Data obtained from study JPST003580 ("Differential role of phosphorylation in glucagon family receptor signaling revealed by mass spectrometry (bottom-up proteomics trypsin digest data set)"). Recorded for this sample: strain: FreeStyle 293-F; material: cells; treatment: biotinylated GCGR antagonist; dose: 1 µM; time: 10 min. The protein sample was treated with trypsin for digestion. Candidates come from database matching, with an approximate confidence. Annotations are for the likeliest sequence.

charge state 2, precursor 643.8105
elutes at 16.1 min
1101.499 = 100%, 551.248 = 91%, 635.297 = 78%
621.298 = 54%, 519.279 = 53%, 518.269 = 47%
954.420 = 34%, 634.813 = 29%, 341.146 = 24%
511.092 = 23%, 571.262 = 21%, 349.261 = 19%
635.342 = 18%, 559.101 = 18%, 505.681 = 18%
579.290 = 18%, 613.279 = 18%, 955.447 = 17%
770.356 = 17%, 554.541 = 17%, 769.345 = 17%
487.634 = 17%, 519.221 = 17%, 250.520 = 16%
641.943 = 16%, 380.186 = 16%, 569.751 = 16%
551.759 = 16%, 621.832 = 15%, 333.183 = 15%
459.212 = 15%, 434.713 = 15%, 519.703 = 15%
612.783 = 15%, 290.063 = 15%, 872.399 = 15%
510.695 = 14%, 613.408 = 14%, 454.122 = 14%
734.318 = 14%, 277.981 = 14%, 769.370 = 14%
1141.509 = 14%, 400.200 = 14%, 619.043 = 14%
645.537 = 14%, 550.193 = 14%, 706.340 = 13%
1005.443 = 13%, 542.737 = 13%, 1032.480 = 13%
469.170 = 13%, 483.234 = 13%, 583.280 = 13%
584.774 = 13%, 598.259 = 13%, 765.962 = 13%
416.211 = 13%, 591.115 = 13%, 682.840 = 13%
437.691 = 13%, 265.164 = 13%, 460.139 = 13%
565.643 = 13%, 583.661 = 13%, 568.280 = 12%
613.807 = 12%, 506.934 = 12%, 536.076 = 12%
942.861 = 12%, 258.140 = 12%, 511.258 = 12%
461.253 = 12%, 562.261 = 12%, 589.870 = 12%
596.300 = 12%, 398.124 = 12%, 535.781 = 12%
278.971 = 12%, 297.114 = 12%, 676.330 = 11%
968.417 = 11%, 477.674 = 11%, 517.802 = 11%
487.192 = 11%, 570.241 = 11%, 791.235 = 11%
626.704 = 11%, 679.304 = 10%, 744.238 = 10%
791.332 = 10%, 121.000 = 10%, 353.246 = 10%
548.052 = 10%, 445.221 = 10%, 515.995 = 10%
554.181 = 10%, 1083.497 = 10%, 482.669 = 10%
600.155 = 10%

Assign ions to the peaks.
461.25 -> y3 +QWK | 518.27 -> y4 +G | 1101.50 -> y10 | 551.25 -> y10(2+) | 583.28 -> b5 | 769.35 -> b7 +AD | 954.42 -> b9 +GQ | 542.74 -> y10-NH3(2+) | 265.16 -> b2-H2O | 380.19 -> b3-NH3 | 635.30 -> prec-NH3(2+) | 341.15 -> int. PNE | 487.19 -> int. DGQW

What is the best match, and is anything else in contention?
(+57.02)-KPNEGADGQWK
Estimated confidence: 85%
Close rivals: something unlisted [15%]

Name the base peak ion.
For m/z 1101.499, the assignment is y10: the last 10 residues (PNEGADGQWK), charge 1+.